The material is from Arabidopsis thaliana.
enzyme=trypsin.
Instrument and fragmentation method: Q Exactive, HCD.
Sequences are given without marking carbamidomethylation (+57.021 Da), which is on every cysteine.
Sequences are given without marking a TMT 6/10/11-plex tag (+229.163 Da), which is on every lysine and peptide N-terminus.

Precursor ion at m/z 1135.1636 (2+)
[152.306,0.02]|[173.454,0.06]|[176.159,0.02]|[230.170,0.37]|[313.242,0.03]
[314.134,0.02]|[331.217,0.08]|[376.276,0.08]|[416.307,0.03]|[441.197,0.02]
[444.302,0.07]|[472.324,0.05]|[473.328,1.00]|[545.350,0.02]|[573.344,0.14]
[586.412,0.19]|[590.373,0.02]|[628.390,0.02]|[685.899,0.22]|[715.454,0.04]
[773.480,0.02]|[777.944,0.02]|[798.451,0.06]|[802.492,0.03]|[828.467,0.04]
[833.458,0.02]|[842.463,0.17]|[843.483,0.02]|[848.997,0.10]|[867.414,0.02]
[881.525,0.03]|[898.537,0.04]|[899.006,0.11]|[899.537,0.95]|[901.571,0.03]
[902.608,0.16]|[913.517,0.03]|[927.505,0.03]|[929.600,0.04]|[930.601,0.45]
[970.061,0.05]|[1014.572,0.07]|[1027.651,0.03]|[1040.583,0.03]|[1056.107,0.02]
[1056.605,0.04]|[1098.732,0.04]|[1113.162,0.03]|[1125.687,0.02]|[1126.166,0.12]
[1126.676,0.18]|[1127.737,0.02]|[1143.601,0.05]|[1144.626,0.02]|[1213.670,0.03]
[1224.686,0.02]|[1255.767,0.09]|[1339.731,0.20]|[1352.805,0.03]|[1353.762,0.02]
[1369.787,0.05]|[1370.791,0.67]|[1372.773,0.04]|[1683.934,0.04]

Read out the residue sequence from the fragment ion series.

Given a precursor m/z of 1135.1636 and a charge of 2+, the neutral mass equals 2268.313 Da.

Stepping through the y ions from the C-terminus, beginning from water plus a proton (19.018):
y1 376.276: +357.258 = K(+229.16)
y2 473.328: +97.052 = P
y3 586.412: +113.084 = L/I
y4 715.454: +129.042 = E
y5 802.492: +87.038 = S
y6 899.537: +97.045 = P
y7 1014.572: +115.035 = D
y8 1143.601: +129.029 = E
y10 1339.731: +196.130 = a mass that would fit P + V
How far from the last y ion to MH+? 929.59 = a stretch that the mass alone does not identify

Reading the b ions from the N-terminus, with a proton (1.007) as the start:
b1 331.217: +330.210 = T with the terminal +229.16
b2 444.302: +113.085 = L/I
b3 573.344: +129.042 = E
b4 930.601: +357.257 = K(+229.16)
b5 1027.651: +97.050 = P
b7 1255.767: +228.116 = a mass that would fit D + L/I, or E + V
b8 1370.791: +115.024 = D
b ion 1683.934: +313.143 = a stretch that the mass alone does not identify
Step from the last b ion to MH+ less water: 567.38 = a stretch that the mass alone does not identify

Given the precursor mass, the b ion at 1027.651 and the y ion at 1143.601 break bonds that are 99.08 apart: V

Result: TIEKPVEDPSELPK, 2268.319 Da (calculated). Caveat: nothing in these steps tells L from I.

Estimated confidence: 99%
Explained peaks: 376.276 y1+ | 473.328 y2+ | 586.412 y3+ | 715.454 y4+ | 802.492 y5+ | 899.537 y6+ | 1014.572 y7+ | 1143.601 y8+ | 1339.731 y10+ | 848.997 y11++ | 913.517 y12++ | 970.061 y13++ | 331.217 b1+ | 444.302 b2+ | 573.344 b3+ | 930.601 b4+ | 1027.651 b5+ | 1255.767 b7+ | 628.390 b7++ | 1370.791 b8+ | 685.899 b8++ | 777.944 b10++ | 1683.934 b11+ | 842.463 b11++ | 899.006 b12++ | 881.525 y6-H2O+ | 1353.762 b8-NH3+ | 833.458 b11-H2O++ | 416.307 a2+ | 545.350 a3+ | 902.608 a4+ | 1126.166 precursor-H2O++ | 314.134 internal-PSE | 441.197 internal-PVED | 230.170 tag ion | 1126.676 precursor-H2O++ isotope